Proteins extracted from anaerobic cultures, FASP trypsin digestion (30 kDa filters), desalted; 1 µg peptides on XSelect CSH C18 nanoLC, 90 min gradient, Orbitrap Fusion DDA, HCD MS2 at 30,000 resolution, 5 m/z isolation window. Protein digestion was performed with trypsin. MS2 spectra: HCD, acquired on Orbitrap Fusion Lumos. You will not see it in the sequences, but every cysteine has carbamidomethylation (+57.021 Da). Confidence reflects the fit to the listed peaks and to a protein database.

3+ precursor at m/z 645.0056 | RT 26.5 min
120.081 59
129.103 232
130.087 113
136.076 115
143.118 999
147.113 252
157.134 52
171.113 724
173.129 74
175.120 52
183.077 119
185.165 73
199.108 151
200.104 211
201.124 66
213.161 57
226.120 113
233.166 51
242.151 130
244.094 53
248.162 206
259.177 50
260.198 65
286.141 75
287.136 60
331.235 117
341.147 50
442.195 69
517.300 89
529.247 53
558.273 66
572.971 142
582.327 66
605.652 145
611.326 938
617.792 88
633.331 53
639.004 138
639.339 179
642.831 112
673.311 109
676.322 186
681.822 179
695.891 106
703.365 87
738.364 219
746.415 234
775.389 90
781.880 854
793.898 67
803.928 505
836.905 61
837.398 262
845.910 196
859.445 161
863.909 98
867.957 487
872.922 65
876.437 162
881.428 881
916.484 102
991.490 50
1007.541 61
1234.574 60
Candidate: TPQDTVQRPETIYGVTK 99%
Modified residues: none
Molecular formula: C84H137N23O29
Calculated mass: 1931.9953 Da
Bonds covered: 10 of 16
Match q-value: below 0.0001
Matched peaks:
120.081 59 n/a
129.103 232 y1-H2O
130.087 113 y1-NH3
136.076 115 immonium Y
143.118 999 n/a
147.113 252 y1
157.134 52 n/a
171.113 724 a2
173.129 74 n/a
175.120 52 n/a
183.077 119 n/a
185.165 73 n/a
199.108 151 b2
200.104 211 n/a
201.124 66 n/a
213.161 57 n/a
226.120 113 n/a
233.166 51 n/a
242.151 130 n/a
244.094 53 n/a
248.162 206 y2
259.177 50 n/a
260.198 65 n/a
286.141 75 n/a
287.136 60 n/a
331.235 117 n/a
341.147 50 internal-PQD
442.195 69 b4
517.300 89 n/a
529.247 53 n/a
558.273 66 n/a
572.971 142 n/a
582.327 66 y10 2+
605.652 145 n/a
611.326 938 y16 3+
617.792 88 n/a
633.331 53 n/a
639.004 138 p-H2O 3+
639.339 179 p-NH3 3+
642.831 112 n/a
673.311 109 n/a
676.322 186 n/a
681.822 179 n/a
695.891 106 y12 2+
703.365 87 n/a
738.364 219 n/a
746.415 234 y13 2+
775.389 90 n/a
781.880 854 n/a
793.898 67 b14 2+
803.928 505 y14 2+
836.905 61 n/a
837.398 262 n/a
845.910 196 n/a
859.445 161 y15-NH3 2+
863.909 98 n/a
867.957 487 y15 2+
872.922 65 n/a
876.437 162 n/a
881.428 881 n/a
916.484 102 y16 2+
991.490 50 n/a
1007.541 61 y9
1234.574 60 n/a